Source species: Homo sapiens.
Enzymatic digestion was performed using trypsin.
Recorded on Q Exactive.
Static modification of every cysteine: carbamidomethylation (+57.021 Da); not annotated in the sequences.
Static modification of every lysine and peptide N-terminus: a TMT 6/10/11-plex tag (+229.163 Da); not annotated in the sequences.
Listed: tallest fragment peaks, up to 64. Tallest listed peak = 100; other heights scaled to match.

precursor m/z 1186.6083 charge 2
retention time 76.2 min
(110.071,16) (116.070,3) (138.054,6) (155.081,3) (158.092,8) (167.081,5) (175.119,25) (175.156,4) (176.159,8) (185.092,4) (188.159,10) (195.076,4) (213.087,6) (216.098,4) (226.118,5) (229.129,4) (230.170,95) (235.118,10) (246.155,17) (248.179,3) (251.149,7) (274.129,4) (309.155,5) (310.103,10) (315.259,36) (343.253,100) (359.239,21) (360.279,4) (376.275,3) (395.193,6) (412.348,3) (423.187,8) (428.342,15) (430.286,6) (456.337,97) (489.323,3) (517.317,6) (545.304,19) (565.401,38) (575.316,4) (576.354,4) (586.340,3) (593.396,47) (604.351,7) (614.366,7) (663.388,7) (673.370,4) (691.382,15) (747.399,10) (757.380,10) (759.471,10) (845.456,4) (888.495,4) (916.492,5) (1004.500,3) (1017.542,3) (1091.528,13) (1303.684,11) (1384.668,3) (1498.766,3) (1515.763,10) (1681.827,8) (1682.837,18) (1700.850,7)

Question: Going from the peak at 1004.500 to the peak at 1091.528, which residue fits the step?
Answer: The spacing comes out at 87.028. That corresponds to serine (S), residue mass 87.032.

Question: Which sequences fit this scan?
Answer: LLHPS[+79.9663]PDLVSQEATLSEAR
Probability correct: 0.99

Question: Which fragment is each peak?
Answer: 110.07 (immonium H) | 158.09 (y1-NH3) | 175.12 (y1) | 185.09 (int PD-CO) | 213.09 (int PD) | 216.10 (int SQ) | 229.13 (y2-NH3) | 230.17 (whole tag) | 235.12 (int HP) | 246.16 (y2) | 251.15 (int LH) | 315.26 (a1) | 343.25 (b1) | 428.34 (a2) | 456.34 (b2) | 565.40 (a3) | 575.32 (y5) | 593.40 (b3) | 747.40 (y7) | 759.47 (b5-H3PO4) | 1004.50 (y9) | 1091.53 (y10) | 1303.68 (y12) | 1515.76 (y14) | 1681.83 (y16-H3PO4)